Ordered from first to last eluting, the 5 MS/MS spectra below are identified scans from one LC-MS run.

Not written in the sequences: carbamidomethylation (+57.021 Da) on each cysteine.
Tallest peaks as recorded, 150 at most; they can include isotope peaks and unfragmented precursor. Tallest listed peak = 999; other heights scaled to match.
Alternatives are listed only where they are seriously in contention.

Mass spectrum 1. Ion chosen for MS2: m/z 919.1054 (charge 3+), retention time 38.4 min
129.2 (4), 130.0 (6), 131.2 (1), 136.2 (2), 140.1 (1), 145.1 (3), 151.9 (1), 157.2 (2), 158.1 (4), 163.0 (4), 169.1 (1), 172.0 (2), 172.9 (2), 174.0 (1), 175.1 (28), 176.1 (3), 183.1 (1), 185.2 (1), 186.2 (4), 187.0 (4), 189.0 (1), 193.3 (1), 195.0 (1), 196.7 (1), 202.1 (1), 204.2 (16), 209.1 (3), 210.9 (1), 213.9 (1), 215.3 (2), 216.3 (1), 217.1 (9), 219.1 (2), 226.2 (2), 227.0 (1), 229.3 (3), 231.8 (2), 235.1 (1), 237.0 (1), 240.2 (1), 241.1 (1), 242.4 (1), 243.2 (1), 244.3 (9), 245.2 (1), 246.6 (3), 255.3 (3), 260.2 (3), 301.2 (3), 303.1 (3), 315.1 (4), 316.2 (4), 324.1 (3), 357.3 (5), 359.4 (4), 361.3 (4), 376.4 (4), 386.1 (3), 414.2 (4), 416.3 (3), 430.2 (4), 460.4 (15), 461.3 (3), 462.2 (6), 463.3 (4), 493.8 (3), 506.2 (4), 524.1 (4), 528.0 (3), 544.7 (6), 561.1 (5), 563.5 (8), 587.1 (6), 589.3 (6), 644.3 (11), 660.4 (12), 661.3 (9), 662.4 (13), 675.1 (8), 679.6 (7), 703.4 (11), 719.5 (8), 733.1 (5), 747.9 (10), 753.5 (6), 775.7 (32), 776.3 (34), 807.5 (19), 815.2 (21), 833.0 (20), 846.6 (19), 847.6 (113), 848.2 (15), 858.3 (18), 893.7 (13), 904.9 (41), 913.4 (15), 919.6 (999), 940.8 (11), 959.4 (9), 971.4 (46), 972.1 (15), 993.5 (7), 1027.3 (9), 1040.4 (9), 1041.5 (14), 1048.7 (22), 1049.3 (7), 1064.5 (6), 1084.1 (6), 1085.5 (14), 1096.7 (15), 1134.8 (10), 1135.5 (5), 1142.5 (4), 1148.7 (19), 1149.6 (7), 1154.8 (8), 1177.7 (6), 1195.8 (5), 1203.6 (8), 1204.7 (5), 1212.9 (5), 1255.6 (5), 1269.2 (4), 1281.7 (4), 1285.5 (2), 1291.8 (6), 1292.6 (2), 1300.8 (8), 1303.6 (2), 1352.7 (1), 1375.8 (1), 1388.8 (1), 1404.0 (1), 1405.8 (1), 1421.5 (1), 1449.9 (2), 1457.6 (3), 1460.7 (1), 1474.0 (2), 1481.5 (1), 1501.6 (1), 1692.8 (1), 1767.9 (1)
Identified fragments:
m/z 158.1: y1-NH3
m/z 175.1: y1
m/z 217.1: b2
m/z 460.4: y4
m/z 461.3: y4 iso1
m/z 589.3: y5
m/z 660.4: y6
m/z 775.7: y20+++
m/z 807.5: y14++
m/z 847.6: y22+++
m/z 940.8: b16++
m/z 971.4: y17++
m/z 1041.5: b9
m/z 1048.7: b18++
m/z 1084.1: b19++
m/z 1085.5: y19++
m/z 1142.5: b10
m/z 1148.7: b20++
m/z 1255.6: b22++
Rank 1: TDVDRVEPETPPEREETDAELTAR - 0.99
Molecular formula: C113H183N33O47; Backbone bonds with an ion: 12 of 23; Protein: ECF RNA polymerase sigma factor SigH (sigH, A0QTP2)

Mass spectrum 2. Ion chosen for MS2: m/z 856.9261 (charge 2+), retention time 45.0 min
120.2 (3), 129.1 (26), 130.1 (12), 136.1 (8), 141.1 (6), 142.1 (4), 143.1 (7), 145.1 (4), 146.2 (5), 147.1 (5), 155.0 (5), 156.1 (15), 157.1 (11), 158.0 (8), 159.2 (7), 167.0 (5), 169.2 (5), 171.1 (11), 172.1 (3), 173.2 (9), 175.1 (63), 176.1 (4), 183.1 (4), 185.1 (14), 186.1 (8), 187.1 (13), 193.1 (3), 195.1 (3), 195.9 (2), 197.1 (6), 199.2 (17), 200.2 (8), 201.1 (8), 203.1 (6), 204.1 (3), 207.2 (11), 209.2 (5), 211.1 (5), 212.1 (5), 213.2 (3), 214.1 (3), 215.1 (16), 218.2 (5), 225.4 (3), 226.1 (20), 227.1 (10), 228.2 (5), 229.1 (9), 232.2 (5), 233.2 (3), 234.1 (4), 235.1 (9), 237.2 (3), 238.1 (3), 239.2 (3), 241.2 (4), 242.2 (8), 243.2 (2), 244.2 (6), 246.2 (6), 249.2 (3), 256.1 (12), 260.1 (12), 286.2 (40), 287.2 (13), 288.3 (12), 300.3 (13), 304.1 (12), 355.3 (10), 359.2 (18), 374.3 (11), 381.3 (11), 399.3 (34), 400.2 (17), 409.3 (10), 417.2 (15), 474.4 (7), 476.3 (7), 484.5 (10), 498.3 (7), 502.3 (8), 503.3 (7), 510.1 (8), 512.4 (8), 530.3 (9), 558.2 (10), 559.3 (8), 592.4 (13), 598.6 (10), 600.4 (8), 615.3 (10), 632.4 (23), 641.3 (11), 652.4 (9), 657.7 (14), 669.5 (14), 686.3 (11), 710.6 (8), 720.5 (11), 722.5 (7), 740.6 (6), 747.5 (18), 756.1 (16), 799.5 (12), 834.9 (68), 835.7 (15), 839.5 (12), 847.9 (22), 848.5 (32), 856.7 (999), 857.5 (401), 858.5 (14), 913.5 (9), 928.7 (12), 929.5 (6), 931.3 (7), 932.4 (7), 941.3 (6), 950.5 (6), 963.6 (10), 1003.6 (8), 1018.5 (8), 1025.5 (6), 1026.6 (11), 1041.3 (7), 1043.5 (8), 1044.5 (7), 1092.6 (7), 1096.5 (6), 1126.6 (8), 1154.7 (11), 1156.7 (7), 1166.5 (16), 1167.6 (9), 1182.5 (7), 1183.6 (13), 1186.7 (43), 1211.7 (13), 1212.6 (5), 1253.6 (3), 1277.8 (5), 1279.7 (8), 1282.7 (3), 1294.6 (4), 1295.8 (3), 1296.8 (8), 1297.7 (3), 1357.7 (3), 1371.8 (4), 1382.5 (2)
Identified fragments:
m/z 120.2: imm(F)
m/z 185.1: b2-H2O
m/z 203.1: b2
m/z 286.2: b3-H2O
m/z 304.1: b3
m/z 399.3: b4-H2O
m/z 417.2: b4
m/z 502.3: a5
m/z 512.4: b5-H2O
m/z 530.3: b5
m/z 592.4: y10++
m/z 632.4: y5
m/z 747.5: y6
m/z 756.1: y13++
m/z 847.9: precursor-H2O++
m/z 1096.5: y9
m/z 1183.6: y10
m/z 1296.8: y11
m/z 1297.7: y11 iso1
m/z 1382.5: b13
Rank 1: TTTIISFSDDETARR - 0.99
Molecular formula: C71H117N21O28; Backbone bonds with an ion: 8 of 14

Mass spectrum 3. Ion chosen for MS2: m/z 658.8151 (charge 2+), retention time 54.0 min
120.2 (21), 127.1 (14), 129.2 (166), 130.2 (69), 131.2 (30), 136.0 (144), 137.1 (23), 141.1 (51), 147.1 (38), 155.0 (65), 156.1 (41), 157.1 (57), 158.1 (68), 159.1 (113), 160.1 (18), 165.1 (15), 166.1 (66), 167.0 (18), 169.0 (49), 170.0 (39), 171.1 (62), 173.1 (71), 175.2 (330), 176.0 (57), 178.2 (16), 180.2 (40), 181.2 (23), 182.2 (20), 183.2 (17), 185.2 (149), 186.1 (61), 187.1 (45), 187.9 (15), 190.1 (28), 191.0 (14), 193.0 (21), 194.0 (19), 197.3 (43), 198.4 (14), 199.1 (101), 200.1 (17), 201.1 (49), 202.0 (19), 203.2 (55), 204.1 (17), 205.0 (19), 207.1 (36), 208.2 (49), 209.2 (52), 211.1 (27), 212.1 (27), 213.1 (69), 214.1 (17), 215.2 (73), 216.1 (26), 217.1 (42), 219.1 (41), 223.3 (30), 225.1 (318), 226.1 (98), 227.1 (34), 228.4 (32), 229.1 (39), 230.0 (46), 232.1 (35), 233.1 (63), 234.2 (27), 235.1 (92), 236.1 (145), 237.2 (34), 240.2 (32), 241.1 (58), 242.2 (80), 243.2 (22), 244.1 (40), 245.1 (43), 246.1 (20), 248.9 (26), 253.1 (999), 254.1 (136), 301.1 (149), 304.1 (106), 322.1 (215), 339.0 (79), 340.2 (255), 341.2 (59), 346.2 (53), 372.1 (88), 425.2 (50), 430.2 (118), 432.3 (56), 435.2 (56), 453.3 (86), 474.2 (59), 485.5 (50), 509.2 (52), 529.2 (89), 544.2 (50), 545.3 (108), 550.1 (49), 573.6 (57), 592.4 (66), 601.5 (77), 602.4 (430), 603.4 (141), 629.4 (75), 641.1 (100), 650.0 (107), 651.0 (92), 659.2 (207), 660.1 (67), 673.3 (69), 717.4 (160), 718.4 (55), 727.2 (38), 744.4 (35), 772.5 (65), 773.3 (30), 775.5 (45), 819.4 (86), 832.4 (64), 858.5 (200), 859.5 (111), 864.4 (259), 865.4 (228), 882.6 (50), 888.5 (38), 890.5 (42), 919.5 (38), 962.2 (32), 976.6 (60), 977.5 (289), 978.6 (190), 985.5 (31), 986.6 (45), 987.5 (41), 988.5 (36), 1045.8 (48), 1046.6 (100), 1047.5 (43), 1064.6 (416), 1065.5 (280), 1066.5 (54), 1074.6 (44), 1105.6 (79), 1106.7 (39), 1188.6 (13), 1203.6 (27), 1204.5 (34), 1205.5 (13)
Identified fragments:
m/z 120.2: imm(F)
m/z 175.2: y1
m/z 225.1: a2
m/z 235.1: b2-H2O
m/z 236.1: b2-NH3
m/z 253.1: b2
m/z 304.1: y2
m/z 322.1: b3-H2O
m/z 340.2: b3
m/z 432.3: y3
m/z 435.2: b4-H2O
m/z 453.3: b4
m/z 545.3: y4
m/z 602.4: y5
m/z 603.4: y5 iso1
m/z 650.0: precursor-H2O++
m/z 717.4: y6
m/z 718.4: y6 iso1
m/z 864.4: y7
m/z 977.5: y8
m/z 978.6: y8 iso1
m/z 1046.6: y9-H2O
m/z 1064.6: y9
m/z 1065.5: y9 iso1
Rank 1: DHSLFDGLQER - 0.99
Molecular formula: C56H85N17O20; Backbone bonds with an ion: 9 of 10

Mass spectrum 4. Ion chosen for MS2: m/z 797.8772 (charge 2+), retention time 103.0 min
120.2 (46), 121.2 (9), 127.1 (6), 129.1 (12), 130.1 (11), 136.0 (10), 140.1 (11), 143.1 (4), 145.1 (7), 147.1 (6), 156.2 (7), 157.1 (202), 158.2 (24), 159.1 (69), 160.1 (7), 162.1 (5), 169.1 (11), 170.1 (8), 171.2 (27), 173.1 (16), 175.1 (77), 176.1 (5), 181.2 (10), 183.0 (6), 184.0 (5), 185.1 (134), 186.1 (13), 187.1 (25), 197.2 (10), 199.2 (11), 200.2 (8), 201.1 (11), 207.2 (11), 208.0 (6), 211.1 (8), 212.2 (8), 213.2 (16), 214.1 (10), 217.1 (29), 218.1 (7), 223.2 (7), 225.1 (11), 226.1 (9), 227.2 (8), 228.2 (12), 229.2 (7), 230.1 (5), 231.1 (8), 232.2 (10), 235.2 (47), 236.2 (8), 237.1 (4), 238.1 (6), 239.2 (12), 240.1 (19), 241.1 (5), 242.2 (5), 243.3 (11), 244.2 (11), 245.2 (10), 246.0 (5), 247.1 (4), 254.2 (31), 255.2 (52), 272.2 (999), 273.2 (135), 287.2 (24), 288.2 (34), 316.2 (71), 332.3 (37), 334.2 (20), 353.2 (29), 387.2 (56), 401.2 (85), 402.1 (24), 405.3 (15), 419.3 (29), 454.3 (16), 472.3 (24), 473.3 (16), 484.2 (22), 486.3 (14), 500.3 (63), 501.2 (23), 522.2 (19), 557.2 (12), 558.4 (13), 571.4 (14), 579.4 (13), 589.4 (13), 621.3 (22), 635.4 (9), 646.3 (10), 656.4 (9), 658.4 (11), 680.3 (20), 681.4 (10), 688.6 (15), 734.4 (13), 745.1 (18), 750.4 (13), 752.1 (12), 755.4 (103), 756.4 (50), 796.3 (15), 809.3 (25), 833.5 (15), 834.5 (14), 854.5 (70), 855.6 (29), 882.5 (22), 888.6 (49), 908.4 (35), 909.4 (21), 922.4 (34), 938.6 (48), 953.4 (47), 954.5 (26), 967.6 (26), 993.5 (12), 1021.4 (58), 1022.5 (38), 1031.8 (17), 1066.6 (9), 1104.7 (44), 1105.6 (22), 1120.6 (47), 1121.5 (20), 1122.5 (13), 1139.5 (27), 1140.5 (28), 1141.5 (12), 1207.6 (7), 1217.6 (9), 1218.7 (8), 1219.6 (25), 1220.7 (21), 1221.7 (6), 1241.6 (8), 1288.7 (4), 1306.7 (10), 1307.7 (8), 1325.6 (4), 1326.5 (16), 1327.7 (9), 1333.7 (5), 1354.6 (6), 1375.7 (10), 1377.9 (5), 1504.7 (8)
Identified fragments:
m/z 157.1: y1-H2O
m/z 159.1: imm(W)
m/z 171.2: b2
m/z 175.1: y1
m/z 288.2: y2-H2O
m/z 882.5: y7
m/z 953.4: y8
m/z 954.5: y8 iso1
m/z 1139.5: y9
Rank 1: IGVWWASDTWSMR - 0.90
Molecular formula: C74H103N19O19S; Backbone bonds with an ion: 5 of 12; Protein: Luciferase-like domain-containing protein (MSMEI_0725, I7F6J0)

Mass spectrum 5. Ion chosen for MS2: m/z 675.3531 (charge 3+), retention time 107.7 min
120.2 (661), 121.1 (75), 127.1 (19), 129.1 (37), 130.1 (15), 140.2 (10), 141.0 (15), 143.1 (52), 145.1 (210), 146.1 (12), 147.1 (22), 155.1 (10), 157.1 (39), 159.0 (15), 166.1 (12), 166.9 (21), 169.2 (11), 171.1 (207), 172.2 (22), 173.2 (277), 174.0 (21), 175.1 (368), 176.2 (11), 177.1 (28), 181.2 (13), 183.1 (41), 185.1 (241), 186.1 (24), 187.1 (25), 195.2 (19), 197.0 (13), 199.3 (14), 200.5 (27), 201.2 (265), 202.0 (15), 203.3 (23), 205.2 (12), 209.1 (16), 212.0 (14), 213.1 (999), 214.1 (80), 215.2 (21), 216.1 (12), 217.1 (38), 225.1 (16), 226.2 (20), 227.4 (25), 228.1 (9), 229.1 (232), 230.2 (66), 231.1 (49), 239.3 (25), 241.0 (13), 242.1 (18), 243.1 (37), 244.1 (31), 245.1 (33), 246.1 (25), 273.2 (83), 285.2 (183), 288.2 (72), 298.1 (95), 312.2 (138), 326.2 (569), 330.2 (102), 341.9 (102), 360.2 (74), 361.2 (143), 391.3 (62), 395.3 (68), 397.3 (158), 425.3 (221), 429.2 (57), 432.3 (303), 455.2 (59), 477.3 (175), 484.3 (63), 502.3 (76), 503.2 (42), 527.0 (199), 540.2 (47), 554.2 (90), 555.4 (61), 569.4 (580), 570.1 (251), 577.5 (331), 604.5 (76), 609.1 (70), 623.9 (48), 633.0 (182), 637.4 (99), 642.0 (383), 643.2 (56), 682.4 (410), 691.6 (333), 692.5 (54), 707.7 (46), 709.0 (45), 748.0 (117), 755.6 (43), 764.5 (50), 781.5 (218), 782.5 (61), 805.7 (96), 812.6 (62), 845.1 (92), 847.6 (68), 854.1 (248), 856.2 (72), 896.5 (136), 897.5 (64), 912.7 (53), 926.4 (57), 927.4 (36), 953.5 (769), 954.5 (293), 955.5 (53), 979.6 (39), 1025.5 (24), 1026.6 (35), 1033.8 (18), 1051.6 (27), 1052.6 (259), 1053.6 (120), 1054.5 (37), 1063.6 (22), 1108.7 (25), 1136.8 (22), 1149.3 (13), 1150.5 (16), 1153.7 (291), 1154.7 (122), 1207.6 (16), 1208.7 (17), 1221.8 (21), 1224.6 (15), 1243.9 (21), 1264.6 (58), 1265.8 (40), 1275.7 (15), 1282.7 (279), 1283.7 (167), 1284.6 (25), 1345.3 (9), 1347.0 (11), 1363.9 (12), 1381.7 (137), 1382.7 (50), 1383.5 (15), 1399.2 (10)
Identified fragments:
m/z 120.2: imm(F)
m/z 143.1: a2
m/z 157.1: y1-H2O
m/z 171.1: b2
m/z 175.1: y1
m/z 273.2: y2-NH3
m/z 285.2: y5++
m/z 341.9: y6++
m/z 361.2: y3
m/z 397.3: b4-H2O
m/z 432.3: y4
m/z 477.3: y9++
m/z 527.0: y10++
m/z 569.4: y5
m/z 577.5: y11++
m/z 633.0: y12-H2O++
m/z 642.0: y12++
m/z 682.4: y6
m/z 691.6: y13++
m/z 748.0: y14++
m/z 781.5: y7
m/z 782.5: y7 iso1
m/z 805.7: y15++
m/z 845.1: y16-H2O++
m/z 854.1: y16++
m/z 896.5: y8
m/z 897.5: y8 iso1
m/z 953.5: y9
m/z 954.5: y9 iso1
m/z 1052.6: y10
m/z 1053.6: y10 iso1
m/z 1153.7: y11
m/z 1154.7: y11 iso1
m/z 1282.7: y12
m/z 1283.7: y12 iso1
m/z 1381.7: y13
m/z 1382.7: y13 iso1
Rank 1: IGFPDIVETVGDVLHAADR - 0.99
Molecular formula: C90H142N24O29; Backbone bonds with an ion: 16 of 18; Protein: 1-deoxy-D-xylulose 5-phosphate reductoisomerase (dxr, A0QVH7)

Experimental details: Sample organism: Mycolicibacterium smegmatis. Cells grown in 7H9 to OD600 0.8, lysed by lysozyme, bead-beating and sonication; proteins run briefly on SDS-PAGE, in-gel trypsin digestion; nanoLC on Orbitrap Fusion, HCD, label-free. Recorded for this sample: material: whole cells; medium: Middlebrook 7H9; time: mid-exponential phase (OD600 0.8); genotype: wild type. Proteins were proteolysed with trypsin. The instrument in this experiment was Orbitrap Fusion. Fragment tolerance: 0.5 m/z.